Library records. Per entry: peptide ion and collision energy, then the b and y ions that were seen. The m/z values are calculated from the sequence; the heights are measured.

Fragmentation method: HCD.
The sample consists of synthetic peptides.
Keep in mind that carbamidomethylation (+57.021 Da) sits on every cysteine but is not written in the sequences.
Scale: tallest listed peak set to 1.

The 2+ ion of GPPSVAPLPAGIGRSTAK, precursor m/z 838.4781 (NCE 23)
147.113;0.02 (y1)
155.081;0.08 (b2)
252.134;0.03 (b3)
339.166;0.07 (b4)
438.235;0.19 (b5)
509.272;0.73 (b6)
584.346;0.05 (y12(2+))
619.352;0.03 (y6)
619.864;0.13 (y13(2+))
719.409;0.28 (b8)
761.441;0.09 (y16(2+))
765.425;0.14 (b17(2+))
789.458;0.04 (y8)
887.499;0.03 (b10)
957.548;0.36 (y10)
1057.604;0.04 (b12)
1167.684;1.00 (y12)
1238.722;0.50 (y13)
1521.875;0.10 (y16)

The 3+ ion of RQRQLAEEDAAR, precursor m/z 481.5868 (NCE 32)
175.119;0.28 (y1)
221.138;0.09 (b3(2+))
246.156;0.03 (y2)
285.167;0.07 (b2)
317.193;0.40 (y3)
341.709;0.03 (b5(2+))
377.228;0.02 (b6(2+))
432.220;0.15 (y4)
441.268;0.07 (b3)
441.749;0.07 (b7(2+))
506.270;0.09 (b8(2+))
561.263;0.18 (y5)
563.784;1.00 (b9(2+))
579.797;0.03 (y10(2+))
599.302;0.26 (b10(2+))
634.821;0.20 (b11(2+))
643.826;0.22 (y11(2+))
690.305;0.24 (y6)
761.342;0.17 (y7)
874.427;0.06 (y8)
1002.485;0.02 (y9)

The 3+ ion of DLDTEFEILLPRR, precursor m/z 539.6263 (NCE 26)
229.118;0.12 (b2)
344.145;0.04 (b3)
384.266;0.01 (y6(2+))
445.193;0.01 (b4)
448.787;0.02 (y7(2+))
522.322;0.11 (y8(2+))
586.843;0.10 (y9(2+))
637.367;0.26 (y10(2+))
694.880;1.00 (y11(2+))

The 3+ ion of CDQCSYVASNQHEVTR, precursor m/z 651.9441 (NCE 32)
175.119;0.15 (y1)
276.065;0.43 (b2)
276.167;0.14 (y2)
321.172;0.10 (y5(2+))
375.235;0.16 (y3)
404.123;0.39 (b3)
442.223;0.12 (y7(2+))
485.739;0.36 (y8(2+))
504.278;0.25 (y4)
521.257;0.72 (y9(2+))
564.154;0.05 (b4)
570.791;0.59 (y10(2+))
641.337;0.40 (y5)
652.323;1.00 (y11(2+))
695.839;0.50 (y12(2+))
769.395;0.12 (y6)
775.854;0.41 (y13(2+))
839.884;0.10 (y14(2+))
883.438;0.18 (y7)
897.397;0.10 (y15(2+))
970.470;0.45 (y8)
1041.507;0.64 (y9)
1140.576;0.18 (y10)
1303.639;0.05 (y11)
1390.671;0.05 (y12)

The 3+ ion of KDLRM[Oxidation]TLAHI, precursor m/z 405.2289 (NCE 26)
132.102;0.25 (y1)
244.129;0.03 (b2)
269.161;0.20 (y2)
340.198;0.12 (y3)
429.237;0.14 (y7(2+))
437.744;0.05 (b7(2+))
453.282;0.05 (y4)
473.263;0.29 (b8(2+))
485.779;0.34 (y8(2+))
541.792;0.34 (b9(2+))
543.292;1.00 (y9(2+))
554.330;0.02 (y5)
857.466;0.02 (y7)
945.519;0.05 (b8)